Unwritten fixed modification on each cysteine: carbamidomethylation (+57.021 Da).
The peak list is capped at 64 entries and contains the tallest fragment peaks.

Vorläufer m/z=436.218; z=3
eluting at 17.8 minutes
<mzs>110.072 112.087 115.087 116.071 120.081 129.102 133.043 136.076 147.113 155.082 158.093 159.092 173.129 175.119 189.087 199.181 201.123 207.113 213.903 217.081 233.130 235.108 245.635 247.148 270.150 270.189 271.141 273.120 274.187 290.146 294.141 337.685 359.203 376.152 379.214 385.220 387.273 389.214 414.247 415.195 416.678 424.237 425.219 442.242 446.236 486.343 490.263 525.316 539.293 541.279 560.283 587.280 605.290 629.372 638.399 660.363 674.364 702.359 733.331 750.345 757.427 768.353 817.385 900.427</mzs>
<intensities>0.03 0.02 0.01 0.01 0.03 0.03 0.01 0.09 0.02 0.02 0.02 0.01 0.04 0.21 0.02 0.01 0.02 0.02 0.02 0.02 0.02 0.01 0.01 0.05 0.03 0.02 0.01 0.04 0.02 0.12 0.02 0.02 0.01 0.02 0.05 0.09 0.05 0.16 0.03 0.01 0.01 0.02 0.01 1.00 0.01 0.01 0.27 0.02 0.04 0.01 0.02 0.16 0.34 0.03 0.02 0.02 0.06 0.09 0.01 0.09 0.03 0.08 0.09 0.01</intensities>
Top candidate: RLN(deam)GPYDTVDR
Reliability: secure
Could also be: nothing close
Molecular formula: C55H87N17O20 | Calculated monoisotopic mass: 1305.6313 Da | Intensity explained: 83% | Backbone bonds with an ion: 9 of 10 | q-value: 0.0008 | Protein match: Sucrase-isomaltase, intestinal (si, A0AC58HWA7) | Protein's organism: Danio rerio
Fragment assignments: y1+ (175.119), y2+ (290.146), y3+ (389.214), y4+ (490.263), y4++ (245.635), y5+ (605.290), y6+ (768.353), b2+ (270.189), b3+ (385.220), b4+ (442.242), b5+ (539.293), b5++ (270.150), b6+ (702.359), b7+ (817.385), y1-NH3+ (158.093), y2-NH3+ (273.120), y5-H2O+ (587.280), y5-H2O++ (294.141), y6-H2O+ (750.345), b4-NH3+ (425.219), b8-H2O+ (900.427), a4+ (414.247), a6+ (674.364), internal-GP (155.082), internal-TV-CO (173.129), internal-DT-CO (189.087), internal-TV (201.123), internal-DT (217.081), internal-PYD (376.152), R-NH3 immonium (112.087), Y immonium (136.076)

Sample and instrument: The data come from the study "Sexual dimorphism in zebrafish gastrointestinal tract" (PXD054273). The sample material stems from Danio rerio. Sample conditions: material: gastrointestinal tract. The protease here was trypsin. Instrument: Q Exactive HF; fragmentation: HCD.